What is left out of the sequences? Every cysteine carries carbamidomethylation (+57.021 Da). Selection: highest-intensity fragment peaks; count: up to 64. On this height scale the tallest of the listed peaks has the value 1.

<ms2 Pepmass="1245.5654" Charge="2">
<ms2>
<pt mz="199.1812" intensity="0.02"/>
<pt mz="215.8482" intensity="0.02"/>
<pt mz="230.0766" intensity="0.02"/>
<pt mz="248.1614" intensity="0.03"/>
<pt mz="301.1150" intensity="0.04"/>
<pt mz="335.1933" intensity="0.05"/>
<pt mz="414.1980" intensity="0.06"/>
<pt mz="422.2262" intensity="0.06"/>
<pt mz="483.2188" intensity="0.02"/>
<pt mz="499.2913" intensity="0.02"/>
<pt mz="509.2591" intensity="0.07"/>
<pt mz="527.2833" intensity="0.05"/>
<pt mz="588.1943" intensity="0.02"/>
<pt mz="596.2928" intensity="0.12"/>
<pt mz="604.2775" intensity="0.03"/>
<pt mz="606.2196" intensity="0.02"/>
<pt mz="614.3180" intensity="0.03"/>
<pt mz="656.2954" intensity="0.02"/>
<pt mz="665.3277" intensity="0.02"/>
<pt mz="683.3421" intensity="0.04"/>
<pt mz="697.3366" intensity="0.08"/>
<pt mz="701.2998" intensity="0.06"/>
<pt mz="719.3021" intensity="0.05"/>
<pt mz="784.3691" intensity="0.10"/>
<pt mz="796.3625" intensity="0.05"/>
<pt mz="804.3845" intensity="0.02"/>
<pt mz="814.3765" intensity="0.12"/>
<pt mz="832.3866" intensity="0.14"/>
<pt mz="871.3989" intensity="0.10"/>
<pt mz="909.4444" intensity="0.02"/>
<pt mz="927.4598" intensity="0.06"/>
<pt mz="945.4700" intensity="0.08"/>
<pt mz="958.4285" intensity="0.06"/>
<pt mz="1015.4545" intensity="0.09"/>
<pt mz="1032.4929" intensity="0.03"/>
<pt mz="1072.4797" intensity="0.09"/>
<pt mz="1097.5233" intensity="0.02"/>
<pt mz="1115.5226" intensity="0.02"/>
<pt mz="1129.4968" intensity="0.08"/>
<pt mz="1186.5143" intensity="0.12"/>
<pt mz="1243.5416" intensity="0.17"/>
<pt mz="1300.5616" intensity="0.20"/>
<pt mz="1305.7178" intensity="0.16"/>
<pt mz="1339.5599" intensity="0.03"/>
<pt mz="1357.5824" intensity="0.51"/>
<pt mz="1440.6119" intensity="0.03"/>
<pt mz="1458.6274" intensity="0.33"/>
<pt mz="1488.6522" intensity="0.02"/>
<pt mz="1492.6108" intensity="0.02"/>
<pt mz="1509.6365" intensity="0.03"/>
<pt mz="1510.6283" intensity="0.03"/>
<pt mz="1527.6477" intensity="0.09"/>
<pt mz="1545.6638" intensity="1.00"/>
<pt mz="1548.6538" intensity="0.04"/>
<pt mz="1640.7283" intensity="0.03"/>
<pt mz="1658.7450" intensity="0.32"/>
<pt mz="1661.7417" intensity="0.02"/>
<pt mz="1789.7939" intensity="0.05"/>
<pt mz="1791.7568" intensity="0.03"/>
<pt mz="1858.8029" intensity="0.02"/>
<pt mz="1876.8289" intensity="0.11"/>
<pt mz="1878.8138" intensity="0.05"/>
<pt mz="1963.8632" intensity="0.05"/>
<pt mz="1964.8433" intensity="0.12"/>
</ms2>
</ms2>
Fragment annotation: 248.1614 (y2), 335.1933 (y3), 422.2262 (y4), 509.2591 (y5), 596.2928 (y6), 697.3366 (y7), 784.3691 (y8), 871.3989 (y9), 958.4285 (y10), 1015.4545 (y11), 1072.4797 (y12), 1129.4968 (y13), 1186.5143 (y14), 1243.5416 (y15), 1300.5616 (y16), 1357.5824 (y17), 1458.6274 (y18), 1545.6638 (y19), 1658.7450 (y20), 1789.7939 (y21), 1876.8289 (y22), 1963.8632 (y23), 527.2833 (b6), 614.3180 (b7), 832.3866 (b9), 945.4700 (b10), 1032.4929 (b11), 1339.5599 (y17-18), 1440.6119 (y18-18), 1527.6477 (y19-18), 1640.7283 (y20-18), 1858.8029 (y22-18), 683.3421 (b8-18), 814.3765 (b9-18), 927.4598 (b10-18), 1115.5226 (b12-18), 199.1812 (a2), 499.2913 (a6), 230.0766 (internal DGG), 301.1150 (internal DGGA)
Peptide call: LLDGGASSMISTGGGGGGGSSSTSSSSTK 99%
PTMs: none | Precursor error: -1.0 ppm | Intensity explained: 83% | Cleavages seen: 22 of 28 | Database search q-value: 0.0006 | Protein: Keratin 15 (krt15, B0UYS0) | Position in protein: 410-438 | Species: Danio rerio | Observed mass: 2489.116 Da | Order taken from the database: L1-A6, T28-K29

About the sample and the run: This sample is of Danio rerio origin. The sample: material: regenerating mandible tissue. The peptides result from digestion with trypsin. Acquired on Q Exactive HF. Peaks come from MaxQuant's processed lists, in which most multiply charged fragments are given as 1+.